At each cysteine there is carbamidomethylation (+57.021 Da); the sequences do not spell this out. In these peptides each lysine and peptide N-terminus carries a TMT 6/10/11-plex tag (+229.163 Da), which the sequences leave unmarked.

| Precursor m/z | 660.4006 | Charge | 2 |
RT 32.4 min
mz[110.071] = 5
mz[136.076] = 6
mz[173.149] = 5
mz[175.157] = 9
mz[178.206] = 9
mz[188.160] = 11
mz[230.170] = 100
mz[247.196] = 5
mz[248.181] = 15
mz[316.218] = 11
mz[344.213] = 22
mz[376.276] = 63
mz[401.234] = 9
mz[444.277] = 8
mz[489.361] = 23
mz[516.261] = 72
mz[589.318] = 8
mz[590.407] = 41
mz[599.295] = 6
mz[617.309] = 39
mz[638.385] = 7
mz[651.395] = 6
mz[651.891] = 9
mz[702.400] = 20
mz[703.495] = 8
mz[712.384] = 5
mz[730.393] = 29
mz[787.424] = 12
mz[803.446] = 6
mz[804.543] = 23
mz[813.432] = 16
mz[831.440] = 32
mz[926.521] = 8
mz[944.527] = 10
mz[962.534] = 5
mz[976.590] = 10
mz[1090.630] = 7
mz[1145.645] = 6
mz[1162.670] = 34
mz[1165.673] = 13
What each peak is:
  376.276 y1
  489.361 y2
  590.407 y3
  703.495 y4
  804.543 y5
  976.590 y7
  344.213 b1
  401.234 b2
  516.261 b3
  617.309 b4
  730.393 b5
  831.440 b6
  944.527 b7
  599.295 b4-H2O
  712.384 b5-H2O
  813.432 b6-H2O
  926.521 b7-H2O
  316.218 a1
  589.318 a4
  702.400 a5
  803.446 a6
  651.395 p-H2O²⁺
  651.891 p-NH3²⁺
  230.170 tag ion
Suggested sequence: NGDTITIK (99%)
Calculated monoisotopic mass: 1318.7862 Da
Matched intensity: 78%
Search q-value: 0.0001
Species: Mus musculus
Neutral mass: 1318.787 Da

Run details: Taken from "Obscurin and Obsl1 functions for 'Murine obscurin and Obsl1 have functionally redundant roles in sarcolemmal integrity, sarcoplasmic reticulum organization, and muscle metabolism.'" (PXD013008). The specimen is from Mus musculus. Sample conditions: run type: fraction series; material: soleus muscle. The digesting enzyme was trypsin. Instrument and fragmentation method: LTQ Orbitrap Elite, HCD.